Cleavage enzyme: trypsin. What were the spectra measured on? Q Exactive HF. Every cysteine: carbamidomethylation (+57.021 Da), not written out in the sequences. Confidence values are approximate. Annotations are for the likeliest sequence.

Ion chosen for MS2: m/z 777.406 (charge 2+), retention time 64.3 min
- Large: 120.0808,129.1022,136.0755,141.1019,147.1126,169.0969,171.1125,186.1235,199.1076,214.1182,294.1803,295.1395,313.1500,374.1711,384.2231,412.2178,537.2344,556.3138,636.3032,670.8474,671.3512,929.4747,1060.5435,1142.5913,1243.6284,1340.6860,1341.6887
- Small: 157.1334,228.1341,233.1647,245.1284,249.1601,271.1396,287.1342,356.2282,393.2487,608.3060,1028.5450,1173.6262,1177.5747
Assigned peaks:
m/z 120.0808: imm. F
m/z 129.1022: y1-H2O
m/z 136.0755: imm. Y
m/z 147.1126: y1
m/z 171.1125: PT-CO internal
m/z 186.1235: a2
m/z 199.1076: PT internal
m/z 214.1182: b2
m/z 245.1284: PF internal
m/z 294.1803: y2
m/z 295.1395: PTN-H2O internal
m/z 313.1500: PTN internal
m/z 374.1711: PFE internal
m/z 384.2231: a4
m/z 393.2487: y3
m/z 412.2178: b4
m/z 537.2344: PFEY internal
m/z 556.3138: y4
m/z 608.3060: b6-NH3
m/z 636.3032: PFEYV internal
m/z 670.8474: y11²⁺
m/z 671.3512: y11²⁺ M+1
m/z 929.4747: y7
m/z 1028.5450: y8
m/z 1142.5913: y9
m/z 1243.6284: y10
m/z 1340.6860: y11
m/z 1341.6887: y11 M+1
Peptide candidates:
* NVPTNVPFEYVFK (0.99)
PTMs: none; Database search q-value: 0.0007; Residues the ladder does not order: N1-V2, P7-E9